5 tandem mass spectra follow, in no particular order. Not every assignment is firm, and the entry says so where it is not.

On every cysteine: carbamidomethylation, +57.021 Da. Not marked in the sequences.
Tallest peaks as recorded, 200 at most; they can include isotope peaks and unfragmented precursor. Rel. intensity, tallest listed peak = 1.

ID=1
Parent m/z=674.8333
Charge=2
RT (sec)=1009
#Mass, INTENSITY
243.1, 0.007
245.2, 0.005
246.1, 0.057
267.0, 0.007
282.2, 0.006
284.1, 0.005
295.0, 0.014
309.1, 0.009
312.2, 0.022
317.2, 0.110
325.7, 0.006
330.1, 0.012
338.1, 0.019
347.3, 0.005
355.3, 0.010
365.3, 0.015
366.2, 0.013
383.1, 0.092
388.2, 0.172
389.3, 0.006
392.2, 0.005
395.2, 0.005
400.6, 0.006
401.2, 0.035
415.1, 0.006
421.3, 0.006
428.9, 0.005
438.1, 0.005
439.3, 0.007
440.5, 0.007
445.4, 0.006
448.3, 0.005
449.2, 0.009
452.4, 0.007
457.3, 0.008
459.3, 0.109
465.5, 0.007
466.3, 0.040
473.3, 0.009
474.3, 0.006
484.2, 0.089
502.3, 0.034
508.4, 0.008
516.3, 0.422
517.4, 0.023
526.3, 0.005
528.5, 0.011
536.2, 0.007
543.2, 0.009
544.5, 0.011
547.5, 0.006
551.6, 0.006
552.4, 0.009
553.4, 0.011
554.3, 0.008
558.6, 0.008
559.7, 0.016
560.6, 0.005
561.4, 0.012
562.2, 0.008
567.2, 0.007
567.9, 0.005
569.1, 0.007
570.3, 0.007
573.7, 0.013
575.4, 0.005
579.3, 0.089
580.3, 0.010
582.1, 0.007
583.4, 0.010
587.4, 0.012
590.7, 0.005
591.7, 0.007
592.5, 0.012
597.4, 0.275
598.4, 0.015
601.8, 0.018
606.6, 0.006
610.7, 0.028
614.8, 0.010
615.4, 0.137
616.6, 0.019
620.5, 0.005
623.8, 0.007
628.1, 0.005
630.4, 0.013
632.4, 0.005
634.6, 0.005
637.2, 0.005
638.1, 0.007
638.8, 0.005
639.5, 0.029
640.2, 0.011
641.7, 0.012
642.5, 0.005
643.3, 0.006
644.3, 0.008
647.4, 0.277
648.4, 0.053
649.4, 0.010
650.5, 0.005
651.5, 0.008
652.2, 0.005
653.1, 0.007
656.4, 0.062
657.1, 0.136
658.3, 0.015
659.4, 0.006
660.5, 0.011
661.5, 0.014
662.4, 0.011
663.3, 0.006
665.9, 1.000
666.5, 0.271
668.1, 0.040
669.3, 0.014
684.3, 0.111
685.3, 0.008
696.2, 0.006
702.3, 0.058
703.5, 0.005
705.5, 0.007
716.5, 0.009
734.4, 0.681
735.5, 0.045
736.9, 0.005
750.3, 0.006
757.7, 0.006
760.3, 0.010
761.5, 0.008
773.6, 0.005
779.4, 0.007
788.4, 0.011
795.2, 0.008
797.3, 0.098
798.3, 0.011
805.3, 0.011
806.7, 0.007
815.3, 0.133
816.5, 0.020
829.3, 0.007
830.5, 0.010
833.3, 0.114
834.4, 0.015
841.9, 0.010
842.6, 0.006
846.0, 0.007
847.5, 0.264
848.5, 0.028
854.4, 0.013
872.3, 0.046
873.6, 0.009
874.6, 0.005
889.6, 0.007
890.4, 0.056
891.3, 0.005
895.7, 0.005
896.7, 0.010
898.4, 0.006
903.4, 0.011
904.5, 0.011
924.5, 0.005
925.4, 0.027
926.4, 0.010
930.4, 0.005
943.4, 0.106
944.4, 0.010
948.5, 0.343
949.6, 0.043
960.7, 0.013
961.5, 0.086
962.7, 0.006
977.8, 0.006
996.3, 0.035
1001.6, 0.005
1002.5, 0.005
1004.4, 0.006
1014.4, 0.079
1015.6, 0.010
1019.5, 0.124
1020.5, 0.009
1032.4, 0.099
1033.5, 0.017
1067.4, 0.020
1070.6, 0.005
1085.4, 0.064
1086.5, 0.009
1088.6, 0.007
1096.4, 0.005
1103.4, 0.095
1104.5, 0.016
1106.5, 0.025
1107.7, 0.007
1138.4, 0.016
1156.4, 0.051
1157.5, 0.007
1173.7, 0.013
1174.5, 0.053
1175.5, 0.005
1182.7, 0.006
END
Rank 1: AGGGSATLSMGAAAAR
Match probability: 0.99
Monoisotopic mass: 1347.6565 Da; Backbone bonds with an ion: 14 of 15; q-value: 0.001; Precursor neutral mass: 1347.652 Da
Peak annotations:
y2 246.1
y3 317.2
y4 388.2
y5 459.3
y6 516.3
y7 647.4
y8 734.4
y9 847.5
y10 948.5
y11 1019.5
y12 1106.5
y14(2+) 610.7
y15(2+) 639.5
b6 401.2
b7 502.3
b8 615.4
b9 702.3
b10 833.3
b11 890.4
b12 961.5
b13 1032.4
b14 1103.4
b15 1174.5
b5-H2O 312.2
b6-H2O 383.1
b7-H2O 484.2
b8-H2O 597.4
b9-H2O 684.3
b10-H2O 815.3
b11-H2O 872.3
b12-H2O 943.4
b13-H2O 1014.4
b14-H2O 1085.4
precursor-H2O(2+) 665.9
y4 M+1 389.3
y6 M+1 517.4
b8-H2O M+1 598.4
y7 M+1 648.4
b9-H2O M+1 685.3
y8 M+1 735.5
b10-H2O M+1 816.5
b10 M+1 834.4
y9 M+1 848.5
b11 M+1 891.3
b12-H2O M+1 944.4
y10 M+1 949.6
b12 M+1 962.7
b13-H2O M+1 1015.6
y11 M+1 1020.5
b13 M+1 1033.5
b14-H2O M+1 1086.5
b14 M+1 1104.5
y12 M+1 1107.7
b15 M+1 1175.5

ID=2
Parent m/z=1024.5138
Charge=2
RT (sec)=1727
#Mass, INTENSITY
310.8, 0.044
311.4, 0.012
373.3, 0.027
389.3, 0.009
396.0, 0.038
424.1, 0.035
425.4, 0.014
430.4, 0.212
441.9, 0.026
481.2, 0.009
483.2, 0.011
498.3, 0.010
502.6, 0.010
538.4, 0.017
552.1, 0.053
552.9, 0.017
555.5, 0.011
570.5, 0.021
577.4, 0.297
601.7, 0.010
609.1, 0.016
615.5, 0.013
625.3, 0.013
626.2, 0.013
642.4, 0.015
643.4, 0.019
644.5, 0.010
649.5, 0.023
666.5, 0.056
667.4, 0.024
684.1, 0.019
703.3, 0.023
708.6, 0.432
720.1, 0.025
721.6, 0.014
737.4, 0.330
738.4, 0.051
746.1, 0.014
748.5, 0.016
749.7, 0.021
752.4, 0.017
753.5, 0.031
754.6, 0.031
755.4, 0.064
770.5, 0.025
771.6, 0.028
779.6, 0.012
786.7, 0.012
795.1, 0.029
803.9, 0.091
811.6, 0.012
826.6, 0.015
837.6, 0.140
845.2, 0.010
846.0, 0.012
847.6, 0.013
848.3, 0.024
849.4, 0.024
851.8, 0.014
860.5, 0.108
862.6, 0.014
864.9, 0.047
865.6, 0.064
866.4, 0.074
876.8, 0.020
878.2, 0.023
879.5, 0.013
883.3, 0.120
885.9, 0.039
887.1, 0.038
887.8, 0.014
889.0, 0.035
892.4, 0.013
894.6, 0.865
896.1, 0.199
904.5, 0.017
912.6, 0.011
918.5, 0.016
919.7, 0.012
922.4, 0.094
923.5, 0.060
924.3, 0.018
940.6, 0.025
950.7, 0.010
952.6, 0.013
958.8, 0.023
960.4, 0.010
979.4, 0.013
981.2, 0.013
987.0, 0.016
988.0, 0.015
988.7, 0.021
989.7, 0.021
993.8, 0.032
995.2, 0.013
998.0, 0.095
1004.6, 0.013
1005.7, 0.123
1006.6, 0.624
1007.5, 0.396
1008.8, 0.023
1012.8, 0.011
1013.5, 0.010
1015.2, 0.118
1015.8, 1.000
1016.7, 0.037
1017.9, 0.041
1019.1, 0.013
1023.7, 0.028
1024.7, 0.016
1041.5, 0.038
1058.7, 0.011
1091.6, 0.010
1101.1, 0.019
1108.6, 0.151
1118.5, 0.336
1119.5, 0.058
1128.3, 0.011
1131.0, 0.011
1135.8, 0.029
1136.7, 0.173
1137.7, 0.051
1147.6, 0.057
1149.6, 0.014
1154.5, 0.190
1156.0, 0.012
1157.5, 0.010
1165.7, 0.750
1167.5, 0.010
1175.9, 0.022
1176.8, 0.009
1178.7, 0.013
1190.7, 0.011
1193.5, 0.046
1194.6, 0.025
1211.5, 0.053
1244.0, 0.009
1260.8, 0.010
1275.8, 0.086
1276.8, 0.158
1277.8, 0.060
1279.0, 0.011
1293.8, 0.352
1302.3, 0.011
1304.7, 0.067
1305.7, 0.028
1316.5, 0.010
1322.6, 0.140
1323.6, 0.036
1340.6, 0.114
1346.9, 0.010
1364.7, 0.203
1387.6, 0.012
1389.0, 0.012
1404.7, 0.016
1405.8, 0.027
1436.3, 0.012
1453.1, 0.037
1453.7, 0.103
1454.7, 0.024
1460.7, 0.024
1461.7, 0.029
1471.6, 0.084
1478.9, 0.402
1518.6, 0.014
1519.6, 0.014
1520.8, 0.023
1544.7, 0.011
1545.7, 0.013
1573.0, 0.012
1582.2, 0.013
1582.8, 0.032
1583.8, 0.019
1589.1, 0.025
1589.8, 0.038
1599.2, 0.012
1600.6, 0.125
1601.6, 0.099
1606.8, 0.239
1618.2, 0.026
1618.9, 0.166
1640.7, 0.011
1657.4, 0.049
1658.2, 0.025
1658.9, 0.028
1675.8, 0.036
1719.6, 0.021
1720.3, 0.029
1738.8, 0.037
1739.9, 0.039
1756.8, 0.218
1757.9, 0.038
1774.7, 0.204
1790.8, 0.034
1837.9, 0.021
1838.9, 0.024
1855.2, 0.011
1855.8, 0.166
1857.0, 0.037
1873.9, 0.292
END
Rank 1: EQALQNAQGTLGEMFGVVR
Match probability: 0.99
Monoisotopic mass: 2047.0157 Da; Backbone bonds with an ion: 17 of 18; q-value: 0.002; Precursor neutral mass: 2047.013 Da
Peak annotations:
y3 373.3
y4 430.4
y5 577.4
y6 708.6
y7 837.6
y8 894.6
y10 1108.6
y11 1165.7
y12 1293.8
y13 1364.7
y14 1478.9
y15 1606.8
y15(2+) 803.9
y16(2+) 860.5
y17(2+) 896.1
b5 570.5
b7 755.4
b8 883.3
b9 940.6
b10 1041.5
b11 1154.5
b13 1340.6
b14 1471.6
b15 1618.9
b16 1675.8
b17 1774.7
b18 1873.9
y11-H2O 1147.6
y12-H2O 1275.8
y12-NH3 1276.8
y14-H2O 1460.7
y14-NH3 1461.7
y15-NH3 1589.8
b6-H2O 666.5
b7-H2O 737.4
b8-H2O 865.6
b8-NH3 866.4
b9-H2O 922.4
b11-H2O 1136.7
b12-H2O 1193.5
b13-H2O 1322.6
b14-H2O 1453.7
b15-H2O 1600.6
b16-NH3 1658.9
b17-H2O 1756.8
b18-H2O 1855.8
precursor-H2O(2+) 1015.8
y12-NH3 M+1 1277.8
b15-H2O M+1 1601.6

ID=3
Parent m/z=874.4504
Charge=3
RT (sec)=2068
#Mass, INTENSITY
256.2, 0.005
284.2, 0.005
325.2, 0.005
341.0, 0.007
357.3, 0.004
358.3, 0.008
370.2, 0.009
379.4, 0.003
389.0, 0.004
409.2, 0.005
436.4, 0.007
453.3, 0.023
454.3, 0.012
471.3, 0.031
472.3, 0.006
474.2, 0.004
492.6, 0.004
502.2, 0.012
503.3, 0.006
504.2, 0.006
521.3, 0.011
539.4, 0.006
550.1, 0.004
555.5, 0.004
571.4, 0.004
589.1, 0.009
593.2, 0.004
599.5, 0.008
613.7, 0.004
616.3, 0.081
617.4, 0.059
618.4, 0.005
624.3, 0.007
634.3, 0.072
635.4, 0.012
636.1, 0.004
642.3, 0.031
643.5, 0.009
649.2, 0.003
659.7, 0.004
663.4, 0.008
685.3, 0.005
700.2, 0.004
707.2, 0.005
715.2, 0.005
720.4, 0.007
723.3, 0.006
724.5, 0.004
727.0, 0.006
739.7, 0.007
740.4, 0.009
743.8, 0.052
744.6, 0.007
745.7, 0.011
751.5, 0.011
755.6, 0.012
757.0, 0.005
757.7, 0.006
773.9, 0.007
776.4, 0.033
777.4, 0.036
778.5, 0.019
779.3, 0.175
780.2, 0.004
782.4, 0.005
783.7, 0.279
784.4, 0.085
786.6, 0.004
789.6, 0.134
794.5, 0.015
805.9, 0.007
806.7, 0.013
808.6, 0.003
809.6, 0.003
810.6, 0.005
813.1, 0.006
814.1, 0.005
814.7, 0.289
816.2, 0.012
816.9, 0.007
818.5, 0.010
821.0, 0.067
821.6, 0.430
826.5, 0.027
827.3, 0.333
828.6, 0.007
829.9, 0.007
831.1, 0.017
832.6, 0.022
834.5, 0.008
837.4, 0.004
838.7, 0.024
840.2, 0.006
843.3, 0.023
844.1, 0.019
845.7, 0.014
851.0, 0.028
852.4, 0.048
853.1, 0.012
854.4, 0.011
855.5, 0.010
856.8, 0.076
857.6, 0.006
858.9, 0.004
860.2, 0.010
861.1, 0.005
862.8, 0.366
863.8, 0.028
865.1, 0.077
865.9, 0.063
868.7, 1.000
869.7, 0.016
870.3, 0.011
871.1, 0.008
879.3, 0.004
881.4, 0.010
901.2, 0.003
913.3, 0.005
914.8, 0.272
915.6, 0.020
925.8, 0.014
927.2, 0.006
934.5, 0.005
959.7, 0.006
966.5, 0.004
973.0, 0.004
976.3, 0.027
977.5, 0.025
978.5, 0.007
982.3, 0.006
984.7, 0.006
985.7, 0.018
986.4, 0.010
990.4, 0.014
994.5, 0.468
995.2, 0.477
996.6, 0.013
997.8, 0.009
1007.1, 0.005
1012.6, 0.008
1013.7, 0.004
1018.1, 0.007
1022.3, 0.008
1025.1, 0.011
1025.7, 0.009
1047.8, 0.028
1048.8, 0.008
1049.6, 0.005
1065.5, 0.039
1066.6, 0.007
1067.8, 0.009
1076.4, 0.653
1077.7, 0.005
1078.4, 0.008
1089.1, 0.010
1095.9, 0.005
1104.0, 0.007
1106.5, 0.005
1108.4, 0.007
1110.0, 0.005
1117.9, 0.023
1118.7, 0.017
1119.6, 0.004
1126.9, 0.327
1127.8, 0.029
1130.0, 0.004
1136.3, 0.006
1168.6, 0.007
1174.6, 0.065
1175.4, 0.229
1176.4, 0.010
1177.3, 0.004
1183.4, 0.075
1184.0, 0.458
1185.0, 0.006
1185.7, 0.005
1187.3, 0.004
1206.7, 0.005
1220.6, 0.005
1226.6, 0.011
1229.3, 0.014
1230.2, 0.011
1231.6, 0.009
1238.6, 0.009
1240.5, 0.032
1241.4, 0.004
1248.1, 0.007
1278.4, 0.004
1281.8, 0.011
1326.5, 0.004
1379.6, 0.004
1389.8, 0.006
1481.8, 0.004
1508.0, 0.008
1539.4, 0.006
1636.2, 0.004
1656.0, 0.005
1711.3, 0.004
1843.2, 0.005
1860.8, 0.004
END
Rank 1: AAINTYCSLAACVLTSVAISSALHK
Match probability: 0.99
Monoisotopic mass: 2620.3353 Da; Backbone bonds with an ion: 12 of 24; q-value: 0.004; Precursor neutral mass: 2620.329 Da
Peak annotations:
y6 642.3
y8 826.5
y14(2+) 743.8
y15(2+) 779.3
y16(2+) 814.7
y18(2+) 914.8
y20(2+) 1076.4
y21(2+) 1126.9
y22(2+) 1184.0
y22(3+) 789.6
y23(2+) 1240.5
y23(3+) 827.3
y24(3+) 851.0
b5 471.3
b6 634.3
b10 1065.5
y22-H2O(2+) 1174.6
y22-NH3(2+) 1175.4
y22-H2O(3+) 783.7
b5-H2O 453.3
b6-H2O 616.3
b7-H2O 776.4
b7-NH3 777.4
b9 or y19(2+) 994.5
precursor-H2O(3+) 868.7
b5 M+1 472.3
b6 M+1 635.4
y6 M+1 643.5
b7-NH3 M+1 778.5
b10 M+1 1066.6

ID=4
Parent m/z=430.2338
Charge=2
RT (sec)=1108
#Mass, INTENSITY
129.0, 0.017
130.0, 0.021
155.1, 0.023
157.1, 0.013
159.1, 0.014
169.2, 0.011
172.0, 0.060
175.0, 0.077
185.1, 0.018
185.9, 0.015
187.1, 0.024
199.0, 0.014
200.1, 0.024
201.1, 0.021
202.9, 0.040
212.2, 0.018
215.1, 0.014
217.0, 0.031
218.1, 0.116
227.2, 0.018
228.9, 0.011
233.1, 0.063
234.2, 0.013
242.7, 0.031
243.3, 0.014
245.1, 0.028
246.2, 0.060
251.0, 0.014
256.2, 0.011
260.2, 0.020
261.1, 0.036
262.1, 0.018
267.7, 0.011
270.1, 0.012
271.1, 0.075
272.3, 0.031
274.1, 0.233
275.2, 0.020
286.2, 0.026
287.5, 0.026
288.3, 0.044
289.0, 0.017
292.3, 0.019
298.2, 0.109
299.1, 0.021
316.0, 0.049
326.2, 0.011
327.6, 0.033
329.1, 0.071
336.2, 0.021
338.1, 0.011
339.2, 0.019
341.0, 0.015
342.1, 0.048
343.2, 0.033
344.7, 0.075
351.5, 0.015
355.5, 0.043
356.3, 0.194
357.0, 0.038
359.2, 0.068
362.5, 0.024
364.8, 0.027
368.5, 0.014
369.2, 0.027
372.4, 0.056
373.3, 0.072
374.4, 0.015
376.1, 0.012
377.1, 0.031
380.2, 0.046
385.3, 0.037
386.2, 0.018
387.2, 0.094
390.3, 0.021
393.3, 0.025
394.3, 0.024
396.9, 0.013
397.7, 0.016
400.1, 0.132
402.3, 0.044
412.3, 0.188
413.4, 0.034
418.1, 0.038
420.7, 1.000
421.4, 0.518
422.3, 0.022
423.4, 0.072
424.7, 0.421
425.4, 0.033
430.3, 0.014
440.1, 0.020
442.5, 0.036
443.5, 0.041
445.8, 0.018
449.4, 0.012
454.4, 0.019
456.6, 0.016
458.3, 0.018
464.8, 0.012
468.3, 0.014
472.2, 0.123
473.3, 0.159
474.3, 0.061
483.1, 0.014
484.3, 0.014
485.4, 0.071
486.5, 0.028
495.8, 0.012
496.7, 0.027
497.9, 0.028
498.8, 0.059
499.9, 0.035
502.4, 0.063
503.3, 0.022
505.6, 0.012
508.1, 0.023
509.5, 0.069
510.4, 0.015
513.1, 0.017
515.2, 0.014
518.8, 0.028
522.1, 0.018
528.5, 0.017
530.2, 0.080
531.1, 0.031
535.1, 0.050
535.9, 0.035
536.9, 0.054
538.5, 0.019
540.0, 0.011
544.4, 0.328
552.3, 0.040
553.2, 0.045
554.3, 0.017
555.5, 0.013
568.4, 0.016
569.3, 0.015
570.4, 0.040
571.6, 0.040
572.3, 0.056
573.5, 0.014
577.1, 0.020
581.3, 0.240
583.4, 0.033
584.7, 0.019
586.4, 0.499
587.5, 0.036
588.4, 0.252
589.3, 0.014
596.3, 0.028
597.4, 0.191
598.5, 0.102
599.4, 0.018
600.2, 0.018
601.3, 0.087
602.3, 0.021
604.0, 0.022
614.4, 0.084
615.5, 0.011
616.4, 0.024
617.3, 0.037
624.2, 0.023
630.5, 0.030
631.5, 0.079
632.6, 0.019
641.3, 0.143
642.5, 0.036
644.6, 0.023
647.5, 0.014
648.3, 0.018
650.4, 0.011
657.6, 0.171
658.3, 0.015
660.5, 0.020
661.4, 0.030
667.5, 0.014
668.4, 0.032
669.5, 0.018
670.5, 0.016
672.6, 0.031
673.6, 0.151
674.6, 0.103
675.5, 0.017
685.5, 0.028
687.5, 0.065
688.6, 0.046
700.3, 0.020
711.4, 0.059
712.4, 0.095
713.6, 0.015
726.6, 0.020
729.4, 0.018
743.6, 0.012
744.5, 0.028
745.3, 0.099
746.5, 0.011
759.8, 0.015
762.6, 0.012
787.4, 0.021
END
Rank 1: DATGQVLR
Match probability: 0.80
Competing matches: another sequence or form (confidence 0.20)
Precursor neutral mass: 858.453 Da
Peak annotations:
y3 387.2
y6 673.6
y7 744.5
b2 187.1
b5 473.3
b7 685.5
precursor-H2O(2+) 421.4
b5 M+1 474.3

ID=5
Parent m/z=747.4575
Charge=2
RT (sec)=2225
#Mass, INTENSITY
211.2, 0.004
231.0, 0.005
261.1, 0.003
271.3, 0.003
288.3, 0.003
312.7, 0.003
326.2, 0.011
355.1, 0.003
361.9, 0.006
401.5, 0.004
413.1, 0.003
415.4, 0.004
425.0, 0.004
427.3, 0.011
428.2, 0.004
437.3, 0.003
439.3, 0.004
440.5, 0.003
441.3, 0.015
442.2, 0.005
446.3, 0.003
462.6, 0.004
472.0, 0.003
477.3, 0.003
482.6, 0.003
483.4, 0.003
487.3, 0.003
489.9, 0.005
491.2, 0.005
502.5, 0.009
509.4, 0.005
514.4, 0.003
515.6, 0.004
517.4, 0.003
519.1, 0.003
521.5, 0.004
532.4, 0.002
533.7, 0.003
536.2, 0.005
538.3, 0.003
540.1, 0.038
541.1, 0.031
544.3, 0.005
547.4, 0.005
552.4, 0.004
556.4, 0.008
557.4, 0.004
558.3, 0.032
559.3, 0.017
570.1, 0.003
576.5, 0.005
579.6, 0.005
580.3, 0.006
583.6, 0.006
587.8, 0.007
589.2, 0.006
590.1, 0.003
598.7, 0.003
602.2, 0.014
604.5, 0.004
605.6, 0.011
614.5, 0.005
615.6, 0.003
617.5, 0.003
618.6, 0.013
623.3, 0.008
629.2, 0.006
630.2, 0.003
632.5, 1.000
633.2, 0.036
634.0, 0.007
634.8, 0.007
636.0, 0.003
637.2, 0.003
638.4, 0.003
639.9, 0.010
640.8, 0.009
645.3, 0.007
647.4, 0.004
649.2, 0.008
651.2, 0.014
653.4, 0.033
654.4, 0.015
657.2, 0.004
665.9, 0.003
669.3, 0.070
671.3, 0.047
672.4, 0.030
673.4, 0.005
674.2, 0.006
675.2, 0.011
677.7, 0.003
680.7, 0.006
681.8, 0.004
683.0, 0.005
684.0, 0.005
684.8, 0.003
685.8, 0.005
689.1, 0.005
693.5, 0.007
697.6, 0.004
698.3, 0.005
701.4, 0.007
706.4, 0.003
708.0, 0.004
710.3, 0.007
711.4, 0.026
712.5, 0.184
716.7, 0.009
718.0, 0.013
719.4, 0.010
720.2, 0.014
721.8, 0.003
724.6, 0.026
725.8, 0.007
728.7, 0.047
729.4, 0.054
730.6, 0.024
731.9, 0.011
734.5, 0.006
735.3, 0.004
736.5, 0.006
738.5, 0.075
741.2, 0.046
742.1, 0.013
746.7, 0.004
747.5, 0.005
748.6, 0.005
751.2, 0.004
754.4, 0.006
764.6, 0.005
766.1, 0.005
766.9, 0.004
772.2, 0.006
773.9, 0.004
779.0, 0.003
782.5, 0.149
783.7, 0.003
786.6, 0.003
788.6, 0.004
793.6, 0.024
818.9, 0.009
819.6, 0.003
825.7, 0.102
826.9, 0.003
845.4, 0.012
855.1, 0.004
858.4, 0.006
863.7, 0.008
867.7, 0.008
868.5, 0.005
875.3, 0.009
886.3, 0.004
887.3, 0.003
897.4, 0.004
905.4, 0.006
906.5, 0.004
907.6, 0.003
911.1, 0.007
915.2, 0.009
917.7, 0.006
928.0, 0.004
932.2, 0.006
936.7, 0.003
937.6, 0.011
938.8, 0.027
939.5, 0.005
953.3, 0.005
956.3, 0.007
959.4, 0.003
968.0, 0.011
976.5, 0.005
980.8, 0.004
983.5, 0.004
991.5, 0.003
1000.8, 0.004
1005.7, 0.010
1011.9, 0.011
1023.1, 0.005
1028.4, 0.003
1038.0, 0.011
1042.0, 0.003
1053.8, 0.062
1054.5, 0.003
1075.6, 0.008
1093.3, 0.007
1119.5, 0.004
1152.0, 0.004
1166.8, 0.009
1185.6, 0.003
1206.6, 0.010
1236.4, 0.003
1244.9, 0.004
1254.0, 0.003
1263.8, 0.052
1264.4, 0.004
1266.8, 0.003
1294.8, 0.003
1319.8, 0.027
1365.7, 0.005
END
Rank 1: VMPLDILPTLLLR
Match probability: 0.99
Monoisotopic mass: 1492.9051 Da; Backbone bonds with an ion: 6 of 12; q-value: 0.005; Precursor neutral mass: 1492.900 Da
Peak annotations:
y6 712.5
y7 825.7
y8 938.8
y9 1053.8
y11 1263.8
y11(2+) 632.5
b6 669.3
b7 782.5
b12 1319.8
precursor-H2O(2+) 738.5
b7 M+1 783.7
y7 M+1 826.9

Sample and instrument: The peptides come from proteins digested with trypsin. For these measurements the instrument was LTQ Orbitrap and fragmentation was done by CID. The fragment scans are low resolution (about ±0.5 m/z).